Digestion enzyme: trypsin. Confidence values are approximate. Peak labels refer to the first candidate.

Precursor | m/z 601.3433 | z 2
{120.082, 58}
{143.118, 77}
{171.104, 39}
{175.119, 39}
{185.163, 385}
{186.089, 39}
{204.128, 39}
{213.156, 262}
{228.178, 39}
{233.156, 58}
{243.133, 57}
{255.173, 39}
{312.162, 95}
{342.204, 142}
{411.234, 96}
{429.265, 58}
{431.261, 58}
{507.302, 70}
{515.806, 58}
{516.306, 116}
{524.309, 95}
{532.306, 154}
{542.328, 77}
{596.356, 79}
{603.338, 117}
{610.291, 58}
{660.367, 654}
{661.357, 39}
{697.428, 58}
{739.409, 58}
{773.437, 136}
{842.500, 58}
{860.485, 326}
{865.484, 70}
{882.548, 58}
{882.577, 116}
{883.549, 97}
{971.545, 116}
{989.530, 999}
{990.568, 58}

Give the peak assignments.
- 204.128: y2
- 431.261: y4
- 532.306: y5
- 603.338: y6
- 660.367: y7
- 773.437: y8
- 860.485: y9
- 989.530: y10
- 213.156: b2
- 342.204: b3
- 542.328: b5
- 842.500: y9-H2O
- 971.545: y10-H2O
- 411.234: b4-H2O
- 524.309: b5-H2O
- 185.163: a2
- 243.133: int IE

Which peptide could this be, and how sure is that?
1. VIESLGATNLGK (99%)

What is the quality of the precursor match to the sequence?
The theoretical value, m/z 601.3430, yields a relative error of +0.5 ppm.

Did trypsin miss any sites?
There are none.

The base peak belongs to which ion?
That's y10 at m/z 989.530, in other words the last 10 residues (ESLGATNLGK), charge 1+.

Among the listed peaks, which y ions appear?
y2, y4, y5, y6, y7, y8, y9 and y10.